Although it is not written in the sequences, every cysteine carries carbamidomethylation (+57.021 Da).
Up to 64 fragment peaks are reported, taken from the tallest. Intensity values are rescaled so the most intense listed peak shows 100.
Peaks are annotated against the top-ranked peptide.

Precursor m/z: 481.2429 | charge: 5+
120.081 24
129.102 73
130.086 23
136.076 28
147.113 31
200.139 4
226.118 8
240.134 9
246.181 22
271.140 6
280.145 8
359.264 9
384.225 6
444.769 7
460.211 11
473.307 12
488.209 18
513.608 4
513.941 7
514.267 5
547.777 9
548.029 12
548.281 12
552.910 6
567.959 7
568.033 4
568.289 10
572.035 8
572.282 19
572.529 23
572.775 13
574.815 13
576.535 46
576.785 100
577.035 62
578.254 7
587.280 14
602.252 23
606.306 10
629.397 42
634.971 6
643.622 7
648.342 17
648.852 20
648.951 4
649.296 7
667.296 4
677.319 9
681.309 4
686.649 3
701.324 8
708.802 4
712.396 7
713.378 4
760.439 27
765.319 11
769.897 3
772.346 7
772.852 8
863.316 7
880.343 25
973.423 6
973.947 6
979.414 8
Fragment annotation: 120.081 immonium F, 129.102 y(1)-H2O, 130.086 y(1)-NH3, 136.076 immonium Y, 147.113 y(1), 246.181 y(2), 271.140 internal GVN, 359.264 y(3), 384.225 internal GVNI, 444.769 y(8)^2, 473.307 y(4), 488.209 internal DRSE, 513.608 y(13)^3, 567.959 y(14)^3, 568.289 y(14)^3+i, 574.815 y(10)^2, 587.280 b(5), 629.397 y(6), 648.342 y(11)^2, 701.324 b(6), 712.396 y(12)^2, 760.439 y(7), 769.897 y(13)^2, 979.414 b(8)
Plausible peptides:
#1 VDRSENYDKFMEKMGVNIVK [99%]
Mods: none | Chemical formula: C104H168N28O33S2 | Monoisotopic mass: 2401.1770 Da | Error: +0.5 ppm | Explained intensity: 43% | Bond coverage: 13 of 19 | Taxon: Homo sapiens

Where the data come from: Sample organism: Homo sapiens. Cleaved with trypsin. Spectra were acquired by HCD fragmentation.